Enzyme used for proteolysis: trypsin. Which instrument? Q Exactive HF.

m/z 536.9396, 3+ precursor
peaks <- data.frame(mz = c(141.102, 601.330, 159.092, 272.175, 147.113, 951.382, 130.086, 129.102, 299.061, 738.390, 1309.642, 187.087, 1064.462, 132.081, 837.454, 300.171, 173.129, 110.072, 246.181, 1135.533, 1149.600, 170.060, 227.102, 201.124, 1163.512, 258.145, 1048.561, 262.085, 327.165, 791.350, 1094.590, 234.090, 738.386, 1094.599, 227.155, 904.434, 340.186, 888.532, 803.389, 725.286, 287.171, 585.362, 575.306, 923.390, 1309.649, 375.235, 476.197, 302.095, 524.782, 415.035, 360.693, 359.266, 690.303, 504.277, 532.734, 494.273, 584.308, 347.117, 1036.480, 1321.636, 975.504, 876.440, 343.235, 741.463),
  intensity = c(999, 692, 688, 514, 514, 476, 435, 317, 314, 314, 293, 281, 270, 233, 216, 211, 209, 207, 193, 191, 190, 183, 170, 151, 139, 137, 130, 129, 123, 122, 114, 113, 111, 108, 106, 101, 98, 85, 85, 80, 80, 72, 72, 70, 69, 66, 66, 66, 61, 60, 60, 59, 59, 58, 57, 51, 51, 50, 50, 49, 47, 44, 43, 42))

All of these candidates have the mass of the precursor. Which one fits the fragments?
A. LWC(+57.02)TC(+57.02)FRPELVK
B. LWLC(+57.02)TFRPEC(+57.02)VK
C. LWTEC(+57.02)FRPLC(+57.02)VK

A: LWC(+57.02)TC(+57.02)FRPELVK. Count the b and y ions that match: 12 for A, 4 for B and 5 for C.

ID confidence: 0.98
Marked peaks:
y1-H2O	129.102
y1-NH3	130.086
y1	147.113
imm W	159.092
y2	246.181
a2	272.175
b2	300.171
PEL internal	340.186
y3	359.266
y8^2+	524.782
y9^2+	575.306
y5	585.362
y6	741.463
y7	888.532
y8	1048.561
y9	1149.600
y10	1309.642